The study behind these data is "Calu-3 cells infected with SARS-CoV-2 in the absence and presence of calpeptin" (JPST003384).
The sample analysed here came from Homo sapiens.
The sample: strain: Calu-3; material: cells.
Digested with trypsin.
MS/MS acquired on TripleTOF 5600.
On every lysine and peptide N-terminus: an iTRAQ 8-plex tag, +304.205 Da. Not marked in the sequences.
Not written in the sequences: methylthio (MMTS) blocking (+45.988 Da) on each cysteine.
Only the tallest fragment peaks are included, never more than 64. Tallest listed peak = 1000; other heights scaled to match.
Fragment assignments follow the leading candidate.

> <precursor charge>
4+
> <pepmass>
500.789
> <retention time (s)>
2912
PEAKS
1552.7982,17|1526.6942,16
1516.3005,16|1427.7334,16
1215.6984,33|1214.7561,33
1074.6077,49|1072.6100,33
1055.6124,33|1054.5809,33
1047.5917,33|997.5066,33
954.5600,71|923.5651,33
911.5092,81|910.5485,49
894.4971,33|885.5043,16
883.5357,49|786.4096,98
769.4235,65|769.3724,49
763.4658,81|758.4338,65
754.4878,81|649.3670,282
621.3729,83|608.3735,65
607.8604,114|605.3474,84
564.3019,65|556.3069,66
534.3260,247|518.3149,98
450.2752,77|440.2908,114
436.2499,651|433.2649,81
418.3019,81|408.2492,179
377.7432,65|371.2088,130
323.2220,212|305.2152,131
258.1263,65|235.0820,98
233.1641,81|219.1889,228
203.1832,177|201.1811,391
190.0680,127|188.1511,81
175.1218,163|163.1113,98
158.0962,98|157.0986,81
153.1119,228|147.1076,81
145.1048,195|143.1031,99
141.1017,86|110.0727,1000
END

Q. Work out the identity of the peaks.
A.
175.1218,y1
754.4878,y3
377.7432,y3^2+
883.5357,y4
954.5600,y5
534.3260,y6^2+
607.8604,y7^2+
436.2499,b1
649.3670,b3
786.4096,b4
433.2649,y4-H2O^2+
408.2492,a1
621.3729,a3
110.0727,immonium H

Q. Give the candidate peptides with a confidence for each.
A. MVNHFIAEFKR
Match confidence: high
Runners-up: nothing close

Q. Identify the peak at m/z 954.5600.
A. The ion y5 gives the peak at m/z 954.5600; it corresponds to the last 5 residues (AEFKR), charge 1+.

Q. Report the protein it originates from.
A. Heat shock cognate 71 kDa protein (HSPA8, P11142), residues 237 to 247.